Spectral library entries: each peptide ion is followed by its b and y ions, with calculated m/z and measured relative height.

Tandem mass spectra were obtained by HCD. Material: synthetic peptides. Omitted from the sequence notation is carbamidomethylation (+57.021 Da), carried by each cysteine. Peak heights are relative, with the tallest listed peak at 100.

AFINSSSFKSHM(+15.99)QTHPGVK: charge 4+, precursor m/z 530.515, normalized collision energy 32
-----
147.113=45 y1
219.113=69 b2
400.255=86 y4
457.232=16 y8^2
529.596=9 y14^3
558.607=17 y15^3
569.277=19 y10^2
596.621=39 y16^3
620.304=12 b6
625.293=11 b17^3
633.325=13 y11^2
634.316=43 y17^3
638.362=11 y6
677.316=11 b12^2
706.859=24 y12^2
750.375=28 y13^2
766.421=12 y7
793.891=58 y14^2
837.407=100 y15^2
894.428=99 y16^2
1137.547=11 y10
-----

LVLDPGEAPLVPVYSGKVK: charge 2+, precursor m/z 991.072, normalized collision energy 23
-----
213.160=6 b2
326.244=1 b3
431.298=1 y4
441.271=12 b4
518.330=1 y5
538.324=1 b5
681.393=3 y6
724.388=10 b7
770.940=100 y15^2
795.425=22 b8
828.454=12 y16^2
877.514=23 y8
884.996=14 y17^2
892.477=1 b9
918.019=1 b18^2
1104.630=13 b11
1186.719=24 y11
1257.757=9 y12
1443.821=1 y14
1540.873=7 y15
-----

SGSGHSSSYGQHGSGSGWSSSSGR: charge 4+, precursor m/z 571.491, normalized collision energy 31
-----
175.119=4 y1
203.606=2 y4^2
232.140=7 y2
247.122=6 y5^2
290.638=8 y6^2
319.172=28 y3
383.678=3 y7^2
406.204=73 y4
426.173=10 b5
493.237=95 y5
513.205=8 b6
568.565=5 b18^3
580.269=100 y6
586.739=6 b12^2
600.237=3 b7
615.250=9 b13^2
658.766=10 b14^2
687.269=14 b8
687.277=14 b15^2
713.634=9 y22^3
730.793=17 b16^2
759.304=100 b17^2
766.348=3 y7
850.333=3 b9
852.343=23 b18^2
895.859=6 b19^2
1035.413=6 b11
1172.472=2 b12
-----

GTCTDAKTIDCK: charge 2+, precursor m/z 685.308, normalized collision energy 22
-----
147.113=5 y1
159.076=1 b2
307.143=100 y2
319.107=2 b3
420.155=4 b4
422.170=8 y3
535.182=9 b5
535.254=2 y4
606.273=26 y10^2
636.302=12 y5
656.797=2 y11^2
734.314=4 b7
764.397=7 y6
835.434=11 y7
948.445=7 b9
950.461=8 y8
1051.509=10 y9
1063.472=83 b10
1223.503=5 b11
-----

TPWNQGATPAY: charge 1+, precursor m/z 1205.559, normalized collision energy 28
-----
199.108=5 b2
253.118=2 y2
350.171=28 y3
385.187=10 b3
451.219=17 y4
499.230=28 b4
627.289=57 b5
684.310=18 b6
707.336=11 y7
755.347=52 b7
856.395=100 b8
953.448=3 b9
1007.458=12 y9
1024.485=17 b10
1104.511=8 y10
-----